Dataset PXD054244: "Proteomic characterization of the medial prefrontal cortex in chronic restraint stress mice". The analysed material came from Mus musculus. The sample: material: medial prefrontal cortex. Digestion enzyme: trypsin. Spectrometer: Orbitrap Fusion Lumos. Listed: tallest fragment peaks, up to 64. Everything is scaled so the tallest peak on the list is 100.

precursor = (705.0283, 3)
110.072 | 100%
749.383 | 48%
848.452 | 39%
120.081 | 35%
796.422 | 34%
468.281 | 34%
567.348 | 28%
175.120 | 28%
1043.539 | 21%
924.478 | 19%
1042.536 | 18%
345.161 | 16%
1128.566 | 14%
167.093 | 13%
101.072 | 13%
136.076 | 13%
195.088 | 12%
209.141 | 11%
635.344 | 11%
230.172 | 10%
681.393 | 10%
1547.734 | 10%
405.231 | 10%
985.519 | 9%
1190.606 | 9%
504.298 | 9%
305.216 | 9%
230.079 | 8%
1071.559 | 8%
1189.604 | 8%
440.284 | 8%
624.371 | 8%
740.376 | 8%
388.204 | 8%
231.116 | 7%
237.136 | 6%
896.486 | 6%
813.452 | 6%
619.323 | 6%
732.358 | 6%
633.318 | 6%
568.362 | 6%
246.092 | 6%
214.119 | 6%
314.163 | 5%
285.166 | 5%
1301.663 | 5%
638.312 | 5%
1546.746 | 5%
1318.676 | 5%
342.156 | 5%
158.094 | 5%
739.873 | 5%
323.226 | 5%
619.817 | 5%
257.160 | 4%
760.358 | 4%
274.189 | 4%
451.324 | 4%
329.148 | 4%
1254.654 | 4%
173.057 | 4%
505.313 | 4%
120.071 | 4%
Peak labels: 175.12 [y1] | 274.19 [y2] | 405.23 [y3] | 504.30 [y4] | 635.34 [y5] | 749.38 [y6] | 848.45 [y7] | 985.52 [y8] | 1042.54 [y9] | 1189.60 [y10] | 1546.75 [y14] | 468.28 [b1] | 567.35 [b2] | 624.37 [b3] | 681.39 [b4] | 796.42 [b5] | 924.48 [b6] | 1071.56 [b7] | 1128.57 [b8] | 633.32 [b9++] | 739.87 [b11++] | 158.09 [y1-NH3] | 257.16 [y2-NH3] | 388.20 [y3-NH3] | 732.36 [y6-NH3] | 440.28 [a1] | 896.49 [a6] | 167.09 [GH-CO internal] | 173.06 [GD internal] | 195.09 [GH internal] | 209.14 [HV-CO internal] | 214.12 [VN internal] | 230.08 [GGD internal] | 231.12 [MV internal] | 237.14 [HV internal] | 246.09 [NM internal] | 329.15 [VGGD internal] | 342.16 [FGH internal] | 345.16 [VNM internal] | 101.07 [imm Q] | 110.07 [imm H] | 120.08 [imm F] | 136.08 [imm Y] | 305.22 [cleaved tag] | 740.38 [b11++ iso1] | 1043.54 [y9 iso1] | 1190.61 [y10 iso1]
Possible peptides: {"[TMTpro]-YVGGDQFGHVNMVMVR": "secure"}
Mass error: +2.9 ppm | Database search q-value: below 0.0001 | Neutral mass: 2112.063 Da | Stretches of unproven order: none